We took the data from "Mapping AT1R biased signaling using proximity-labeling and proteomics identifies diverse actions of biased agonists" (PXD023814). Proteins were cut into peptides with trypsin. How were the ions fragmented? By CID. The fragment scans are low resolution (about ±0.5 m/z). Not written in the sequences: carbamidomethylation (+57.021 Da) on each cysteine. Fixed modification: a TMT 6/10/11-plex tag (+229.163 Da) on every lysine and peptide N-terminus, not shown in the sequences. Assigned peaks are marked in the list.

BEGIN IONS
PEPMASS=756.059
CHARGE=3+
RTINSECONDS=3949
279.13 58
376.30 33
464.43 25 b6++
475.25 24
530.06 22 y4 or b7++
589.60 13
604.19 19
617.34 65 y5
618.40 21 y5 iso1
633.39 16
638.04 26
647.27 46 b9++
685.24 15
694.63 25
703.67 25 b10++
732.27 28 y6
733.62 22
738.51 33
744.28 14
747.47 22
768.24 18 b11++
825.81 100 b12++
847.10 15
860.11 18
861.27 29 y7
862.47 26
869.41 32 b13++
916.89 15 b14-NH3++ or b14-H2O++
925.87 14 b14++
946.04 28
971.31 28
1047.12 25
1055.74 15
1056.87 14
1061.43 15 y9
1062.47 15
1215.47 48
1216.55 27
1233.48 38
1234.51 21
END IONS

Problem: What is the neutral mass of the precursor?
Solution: The m/z less the proton mass (1.00728), all multiplied by 3, is 2265.155 Da.

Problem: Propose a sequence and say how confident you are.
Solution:
1. ERPVSEMFSLEDSIIER (prob. 0.99)

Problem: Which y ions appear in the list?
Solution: y5, y6, y7 and y9.

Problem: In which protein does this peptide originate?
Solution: Tyrosine-protein phosphatase non-receptor type 14 (PTPN14, Q15678), residues 827 to 843.

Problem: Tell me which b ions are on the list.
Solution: b6, b9, b10, b11, b12, b13 and b14.